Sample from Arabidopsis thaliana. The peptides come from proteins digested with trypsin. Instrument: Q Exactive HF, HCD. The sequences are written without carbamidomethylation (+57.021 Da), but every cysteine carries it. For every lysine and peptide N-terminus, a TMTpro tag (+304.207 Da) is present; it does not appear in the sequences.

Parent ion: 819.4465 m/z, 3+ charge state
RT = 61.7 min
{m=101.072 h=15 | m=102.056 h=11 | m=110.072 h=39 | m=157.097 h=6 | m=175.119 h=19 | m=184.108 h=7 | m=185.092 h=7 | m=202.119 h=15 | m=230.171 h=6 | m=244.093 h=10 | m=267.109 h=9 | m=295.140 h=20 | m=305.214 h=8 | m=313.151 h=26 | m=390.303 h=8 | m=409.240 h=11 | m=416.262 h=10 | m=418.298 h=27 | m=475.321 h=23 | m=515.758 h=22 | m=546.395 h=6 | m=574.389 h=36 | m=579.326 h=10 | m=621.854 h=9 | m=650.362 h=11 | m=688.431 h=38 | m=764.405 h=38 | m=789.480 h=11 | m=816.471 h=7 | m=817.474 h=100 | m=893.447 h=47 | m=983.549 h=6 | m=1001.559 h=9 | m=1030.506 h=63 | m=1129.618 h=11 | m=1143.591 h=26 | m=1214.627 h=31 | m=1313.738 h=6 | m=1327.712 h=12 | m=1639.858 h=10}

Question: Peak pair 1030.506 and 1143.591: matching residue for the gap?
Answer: Between the peaks lies a gap of 113.085, matching leucine or isoleucine (L/I), for which the residue mass is 113.084.

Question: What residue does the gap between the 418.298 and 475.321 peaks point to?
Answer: The gap amounts to 57.023; the matching residue is glycine (G) at residue mass 57.021.

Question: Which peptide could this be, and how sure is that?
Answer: IGVNEPSQLAIHENAYGLAR (0.99)

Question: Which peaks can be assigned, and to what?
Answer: 101.07 Q immonium, 102.06 E immonium, 110.07 H immonium, 157.10 int(GV), 175.12 y1, 185.09 int(PS), 244.09 int(NE), 267.11 int(HE), 295.14 int(PSQ-H2O), 305.21 intact tag, 313.15 int(PSQ), 390.30 a1, 416.26 y4, 418.30 b1, 475.32 b2, 515.76 y9(2+), 546.40 a3, 574.39 b3, 579.33 y5, 650.36 y6, 688.43 b4, 764.41 y7, 789.48 a5, 817.47 b5, 893.45 y8, 983.55 b7-H2O, 1001.56 b7, 1030.51 y9, 1129.62 b8, 1143.59 y10, 1214.63 y11, 1313.74 b10, 1327.71 y12, 1639.86 y15

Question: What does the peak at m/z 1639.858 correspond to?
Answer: Ion y15 is the peak at m/z 1639.858: the last 15 residues (PSQLAIHENAYGLAR), charge 1+.

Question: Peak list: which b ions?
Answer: b1, b2, b3, b4, b5, b7, b8 and b10.